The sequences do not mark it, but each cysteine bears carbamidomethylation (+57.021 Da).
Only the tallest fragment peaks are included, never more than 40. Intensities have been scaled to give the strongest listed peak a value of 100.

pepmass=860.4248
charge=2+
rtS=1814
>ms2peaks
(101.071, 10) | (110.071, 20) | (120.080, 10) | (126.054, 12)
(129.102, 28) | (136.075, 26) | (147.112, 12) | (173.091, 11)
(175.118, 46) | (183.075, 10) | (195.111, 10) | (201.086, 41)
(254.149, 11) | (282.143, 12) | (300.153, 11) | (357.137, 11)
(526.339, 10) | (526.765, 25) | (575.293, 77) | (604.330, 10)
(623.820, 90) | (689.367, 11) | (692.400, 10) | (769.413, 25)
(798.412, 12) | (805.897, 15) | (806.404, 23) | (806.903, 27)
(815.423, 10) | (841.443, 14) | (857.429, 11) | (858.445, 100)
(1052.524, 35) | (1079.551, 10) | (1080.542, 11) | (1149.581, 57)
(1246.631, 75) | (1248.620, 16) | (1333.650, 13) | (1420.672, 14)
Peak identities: 110.071 (imm(H)), 173.091 (a2+), 175.118 (y1+), 183.075 (b2-H2O+), 195.111 (PP internal), 201.086 (b2+), 282.143 (b3-H2O+), 300.153 (b3+), 526.765 (y9++), 575.293 (y10++), 623.820 (y11++), 769.413 (y6+), 1052.524 (y9+), 1149.581 (y10+), 1246.631 (y11+), 1333.650 (y12+)
Peptide matches:
- EAVSSPPPADLCHALR (99%)
Modified residues: only the fixed ones
Calculated mass: 1718.8410 Da
Precursor mass error: -3.5 ppm
Intensity explained: 57%
Protein: Elongation factor 1-beta (EEF1B2, P24534)
Residues: 39-54

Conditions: The sample was sourced from Homo sapiens. Sample conditions: run type: fraction series; strain: MHCC97H; material: cells; health: hepatocellular carcinoma; method: Q Exactive, data-dependent LC-MS/MS. Fragmentation method: HCD.